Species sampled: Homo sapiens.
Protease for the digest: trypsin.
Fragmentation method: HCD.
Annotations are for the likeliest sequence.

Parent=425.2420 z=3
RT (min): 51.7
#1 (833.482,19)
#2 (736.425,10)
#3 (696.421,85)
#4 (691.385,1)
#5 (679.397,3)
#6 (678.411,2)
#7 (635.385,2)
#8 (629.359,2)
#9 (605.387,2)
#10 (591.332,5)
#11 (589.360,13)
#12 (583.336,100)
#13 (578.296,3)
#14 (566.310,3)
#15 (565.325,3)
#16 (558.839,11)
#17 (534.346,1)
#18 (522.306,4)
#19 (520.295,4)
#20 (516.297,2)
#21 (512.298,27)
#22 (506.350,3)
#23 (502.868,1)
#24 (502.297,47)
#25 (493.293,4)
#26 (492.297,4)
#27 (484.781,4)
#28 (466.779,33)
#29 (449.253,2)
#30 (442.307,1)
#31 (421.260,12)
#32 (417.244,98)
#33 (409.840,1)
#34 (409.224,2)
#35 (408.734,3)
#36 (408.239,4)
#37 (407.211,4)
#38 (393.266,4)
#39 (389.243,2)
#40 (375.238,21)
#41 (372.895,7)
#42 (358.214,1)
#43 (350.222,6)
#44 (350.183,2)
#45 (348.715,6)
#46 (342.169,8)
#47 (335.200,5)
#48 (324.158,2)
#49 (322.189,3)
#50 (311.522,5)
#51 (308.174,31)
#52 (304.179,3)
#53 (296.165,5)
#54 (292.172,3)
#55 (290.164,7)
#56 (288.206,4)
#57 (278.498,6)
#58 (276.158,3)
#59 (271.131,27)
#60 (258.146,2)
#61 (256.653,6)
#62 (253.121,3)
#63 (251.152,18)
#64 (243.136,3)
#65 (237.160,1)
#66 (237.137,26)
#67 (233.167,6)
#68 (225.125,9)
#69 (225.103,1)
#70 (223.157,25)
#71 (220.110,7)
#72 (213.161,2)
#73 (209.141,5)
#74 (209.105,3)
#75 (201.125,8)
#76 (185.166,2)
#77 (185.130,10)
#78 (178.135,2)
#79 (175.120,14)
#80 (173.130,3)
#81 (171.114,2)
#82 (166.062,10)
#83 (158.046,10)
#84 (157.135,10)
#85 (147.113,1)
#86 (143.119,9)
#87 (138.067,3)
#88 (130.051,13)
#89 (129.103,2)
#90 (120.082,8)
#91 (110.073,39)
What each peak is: 175.120: y1 | 288.206: y2 | 375.238: y3 | 512.298: y4 | 256.653: y4++ | 583.336: y5 | 292.172: y5++ | 696.421: y6 | 348.715: y6++ | 833.482: y7 | 417.244: y7++ | 466.779: y8++ | 311.522: y8+++ | 502.297: y9++ | 335.200: y9+++ | 558.839: y10++ | 372.895: y10+++ | 158.046: b1 | 271.131: b2 | 342.169: b3 | 578.296: b5 | 691.385: b6 | 358.214: y3-NH3 | 565.325: y5-H2O | 566.310: y5-NH3 | 678.411: y6-H2O | 679.397: y6-NH3 | 408.239: y7-H2O++ | 408.734: y7-NH3++ | 493.293: y9-H2O++ | 253.121: b2-H2O | 324.158: b3-H2O | 130.051: a1 | 243.136: a2 | 143.119: AV-CO internal | 157.135: LA-CO internal | 171.114: AV internal | 173.130: SL-CO internal | 185.130: LA internal | 201.125: SL internal | 209.105: AH internal | 209.141: VH-CO internal | 223.157: HI-CO internal | 237.137: VH internal | 251.152: HI internal | 308.174: AVH internal | 322.189: HIA internal | 350.222: VHI internal | 409.224: IAHS internal | 421.260: LAVH internal | 110.073: imm. H
Best hit: [+42.0106]-DLAVHIAHSLR - 0.99
Error: +8.1 ppm
Bond coverage: 10 of 10
Protein: Alanyl-tRNA editing protein Aarsd1 (AARSD1, Q9BTE6)
Protein positions: 295-305
Organism: Homo sapiens
Precursor neutral mass: 1272.704 Da
Order not fixed by the main ion series: none